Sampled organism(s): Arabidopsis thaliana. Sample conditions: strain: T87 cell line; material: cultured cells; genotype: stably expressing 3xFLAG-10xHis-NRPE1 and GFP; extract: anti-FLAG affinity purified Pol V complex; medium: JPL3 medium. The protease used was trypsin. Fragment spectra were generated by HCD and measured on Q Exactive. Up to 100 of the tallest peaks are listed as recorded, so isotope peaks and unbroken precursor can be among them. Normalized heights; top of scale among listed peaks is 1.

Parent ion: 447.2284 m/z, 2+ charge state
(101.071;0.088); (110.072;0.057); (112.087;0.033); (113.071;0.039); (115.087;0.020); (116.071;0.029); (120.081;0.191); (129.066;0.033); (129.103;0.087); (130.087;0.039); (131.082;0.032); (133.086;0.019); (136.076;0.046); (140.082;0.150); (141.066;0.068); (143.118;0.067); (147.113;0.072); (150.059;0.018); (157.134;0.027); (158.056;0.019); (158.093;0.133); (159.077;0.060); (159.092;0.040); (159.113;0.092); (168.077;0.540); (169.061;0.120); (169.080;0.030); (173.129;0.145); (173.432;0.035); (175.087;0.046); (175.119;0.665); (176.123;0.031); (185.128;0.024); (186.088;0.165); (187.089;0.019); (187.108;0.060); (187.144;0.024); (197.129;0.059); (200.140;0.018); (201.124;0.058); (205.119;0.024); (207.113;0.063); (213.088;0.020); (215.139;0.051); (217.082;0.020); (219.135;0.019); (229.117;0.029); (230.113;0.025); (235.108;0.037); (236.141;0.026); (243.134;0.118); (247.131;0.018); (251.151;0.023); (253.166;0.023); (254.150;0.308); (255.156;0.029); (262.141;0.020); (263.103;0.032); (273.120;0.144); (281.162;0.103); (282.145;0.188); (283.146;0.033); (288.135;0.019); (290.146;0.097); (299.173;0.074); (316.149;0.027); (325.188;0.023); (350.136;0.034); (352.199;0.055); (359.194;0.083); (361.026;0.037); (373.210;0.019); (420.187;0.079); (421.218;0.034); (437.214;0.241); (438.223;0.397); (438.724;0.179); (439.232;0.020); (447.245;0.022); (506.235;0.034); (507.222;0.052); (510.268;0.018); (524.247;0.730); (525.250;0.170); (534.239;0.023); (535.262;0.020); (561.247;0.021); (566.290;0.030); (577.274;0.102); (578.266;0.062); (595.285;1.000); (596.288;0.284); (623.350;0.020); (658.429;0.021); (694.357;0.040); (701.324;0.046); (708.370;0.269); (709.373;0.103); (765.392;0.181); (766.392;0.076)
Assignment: QGIASFDR
Assignment confidence: 99%
Modifications: none | Theoretical neutral mass: 892.4403 Da | Precursor error: +2.2 ppm | Bond coverage: 7 of 7 | Measured neutral mass: 892.442 Da | Residues the ladder does not order: none
Fragment annotation: y_5 (595.285) | y_4 (524.247) | y_1 (175.119) | b_2-H2O (168.077) | precursor-H2O²⁺ (438.223) | y_5 13C (596.288) | y_6 (708.370) | y_3 (437.214) | imm(F) (120.081) | b_3-NH3 (282.145) | y_7 (765.392) | precursor-H2O²⁺ 13C (438.724) | y_4 13C (525.250) | b_2 (186.088) | y_2-NH3 (273.120) | a_2 (158.093) | b_2-NH3 (169.061) | b_3-H2O (281.162) | y_6 13C (709.373) | y_5-H2O (577.274) | y_2 (290.146) | a_1 (101.071) | y_3-NH3 (420.187) | y_7 13C (766.392) | b_3 (299.173) | internal AS-H2O (141.066) | internal SF-CO (207.113) | internal AS (159.077) | b_4-H2O (352.199) | y_4-NH3 (507.222) | b_7-H2O (701.324) | internal SF (235.108) | internal SFD (350.136) | y_4-H2O (506.235) | imm(R-NH3) (112.087) | b_3-NH3 13C (283.146) | internal AS-CO (131.082) | internal FD (263.103) | y_1 13C (176.123) | b_2-H2O 13C (169.080) | internal IA-CO (157.134) | internal IA (185.128) | b_5-H2O (439.232) | b_2 13C (187.089)